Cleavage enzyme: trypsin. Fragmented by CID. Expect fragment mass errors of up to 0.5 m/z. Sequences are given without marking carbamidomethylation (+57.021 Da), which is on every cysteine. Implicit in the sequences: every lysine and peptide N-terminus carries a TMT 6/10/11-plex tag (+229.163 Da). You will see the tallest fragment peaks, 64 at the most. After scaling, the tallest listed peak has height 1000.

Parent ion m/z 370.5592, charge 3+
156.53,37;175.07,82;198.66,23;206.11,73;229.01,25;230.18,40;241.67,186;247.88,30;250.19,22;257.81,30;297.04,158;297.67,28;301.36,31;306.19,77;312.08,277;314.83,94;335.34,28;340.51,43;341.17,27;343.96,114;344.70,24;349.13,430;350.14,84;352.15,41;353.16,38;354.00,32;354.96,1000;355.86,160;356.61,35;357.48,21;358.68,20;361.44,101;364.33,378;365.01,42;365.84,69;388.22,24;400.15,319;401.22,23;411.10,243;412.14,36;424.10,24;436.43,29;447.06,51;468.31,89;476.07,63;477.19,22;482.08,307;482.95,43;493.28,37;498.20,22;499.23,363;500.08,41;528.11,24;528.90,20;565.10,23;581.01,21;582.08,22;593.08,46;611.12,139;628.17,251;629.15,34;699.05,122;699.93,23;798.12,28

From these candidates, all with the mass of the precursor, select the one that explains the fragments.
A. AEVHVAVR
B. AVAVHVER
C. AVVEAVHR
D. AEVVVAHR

AVVEAVHR, candidate C.

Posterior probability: 99%
Annotated peaks: 175.07: y(1), 312.08: y(2), 411.10: y(3), 482.08: y(4), 241.67: y(4)^2, 611.12: y(5), 400.15: b(2), 499.23: b(3), 628.17: b(4), 314.83: b(4)^2, 699.05: b(5), 468.31: b(7)^2, 297.04: y(5)-H2O^2, 364.33: precursor-H2O^3, 401.22: b(2) iso1, 412.14: y(3) iso1, 482.95: y(4) iso1, 500.08: b(3) iso1, 629.15: b(4) iso1, 699.93: b(5) iso1